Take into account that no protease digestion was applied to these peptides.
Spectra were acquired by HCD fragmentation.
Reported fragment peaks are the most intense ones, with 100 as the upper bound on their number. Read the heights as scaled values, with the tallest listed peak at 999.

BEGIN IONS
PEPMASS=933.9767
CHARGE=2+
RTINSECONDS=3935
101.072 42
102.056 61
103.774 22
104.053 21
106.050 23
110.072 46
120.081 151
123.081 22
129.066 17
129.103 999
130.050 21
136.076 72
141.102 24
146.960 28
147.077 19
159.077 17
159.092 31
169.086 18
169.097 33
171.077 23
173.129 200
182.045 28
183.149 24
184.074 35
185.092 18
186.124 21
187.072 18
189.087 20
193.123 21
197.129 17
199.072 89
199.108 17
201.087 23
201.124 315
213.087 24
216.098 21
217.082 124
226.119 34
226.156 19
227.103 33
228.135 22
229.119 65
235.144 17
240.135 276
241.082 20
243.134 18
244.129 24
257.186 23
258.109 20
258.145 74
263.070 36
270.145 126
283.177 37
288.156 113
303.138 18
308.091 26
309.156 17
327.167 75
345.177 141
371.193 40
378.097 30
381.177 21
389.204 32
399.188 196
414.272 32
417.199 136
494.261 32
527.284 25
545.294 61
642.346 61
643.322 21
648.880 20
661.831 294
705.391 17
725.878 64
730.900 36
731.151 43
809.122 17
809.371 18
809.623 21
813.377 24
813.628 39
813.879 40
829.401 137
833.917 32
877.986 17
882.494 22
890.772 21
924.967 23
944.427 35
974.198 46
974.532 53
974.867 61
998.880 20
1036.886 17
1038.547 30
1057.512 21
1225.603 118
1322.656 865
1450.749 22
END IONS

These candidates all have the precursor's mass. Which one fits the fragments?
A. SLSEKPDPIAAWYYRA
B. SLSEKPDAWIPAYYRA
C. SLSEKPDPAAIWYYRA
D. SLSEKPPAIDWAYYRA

SLSEKPPAIDWAYYRA (D).

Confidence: high, 99%
Peak assignments:
643.322,y5
829.401,y6 +W
944.427,y7 +D
1057.512,y8 +I
1225.603,y10 +PA
1322.656,y11 +P
661.831,y11++
1450.749,y12 +K
725.878,y12++
833.917,y14++ +SE
201.124,b2 +SL
288.156,b3 +S
417.199,b4 +E
545.294,b5 +K
642.346,b6 +P
1038.547,b10
270.145,b3-H2O
399.188,b4-H2O
527.284,b5-H2O
173.129,a2
389.204,a4
924.967,p-H2O++
141.102,PA-CO internal
169.097,PA internal
189.087,SE-CO internal
199.072,SE-H2O internal
217.082,SE internal
226.156,KP internal
229.119,ID internal
240.135,EK-H2O internal
258.145,EK internal
327.167,SEK-H2O internal
345.177,SEK internal
494.261,PPAID internal
102.056,Imm-E
136.076,Imm-Y
159.092,Imm-W